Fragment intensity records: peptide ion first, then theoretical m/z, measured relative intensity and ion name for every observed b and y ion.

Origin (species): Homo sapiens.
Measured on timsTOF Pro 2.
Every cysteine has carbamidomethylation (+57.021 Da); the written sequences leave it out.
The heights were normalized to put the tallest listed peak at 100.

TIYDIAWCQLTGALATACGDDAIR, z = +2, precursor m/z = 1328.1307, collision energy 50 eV
359.240 100 y3
474.267 19 y4
493.229 25 b4
606.313 55 b5
646.315 45 y6
677.350 70 b6
806.346 45 y7
877.383 55 y8
978.431 19 y9
1049.468 21 y10
1162.552 53 y11
1233.589 57 y12
1264.603 42 b10
1290.611 42 y13
1493.709 23 b13
1606.793 42 b14

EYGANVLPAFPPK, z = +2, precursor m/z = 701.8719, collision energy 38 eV
293.113 75 b2
341.218 35 y3
350.135 98 b3
421.172 65 b4
634.283 22 b6
1053.609 27 y10
1110.631 100 y11

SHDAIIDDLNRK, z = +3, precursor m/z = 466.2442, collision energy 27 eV
225.098 15 b2
265.674 29 y4(2+)
303.214 16 y2
323.188 29 y5(2+)
340.125 40 b3
380.701 17 y6(2+)
411.162 100 b4
417.257 44 y3
437.243 16 y7(2+)
524.246 58 b5
529.304 15 y9(2+)
530.341 67 y4
586.817 9 y10(2+)
637.330 19 b6
645.368 51 y5
655.347 10 y11(2+)
752.357 27 b7
760.395 42 y6
867.384 9 b8
873.479 16 y7

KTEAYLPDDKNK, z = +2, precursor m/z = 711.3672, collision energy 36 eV
504.278 20 y4
619.305 61 y5
706.377 21 b6
716.357 100 y6
992.505 18 y8
1192.584 48 y10
1293.632 27 y11

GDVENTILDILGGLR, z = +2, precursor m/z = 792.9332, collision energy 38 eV
401.167 43 b4
402.246 34 y4
515.210 55 b5
515.330 9 y5
616.257 36 b6
628.414 12 y6
729.341 56 b7
743.441 27 y7
842.425 20 b8
856.525 100 y8
969.609 8 y9
1070.536 24 b10
1070.657 39 y10
1184.700 21 y11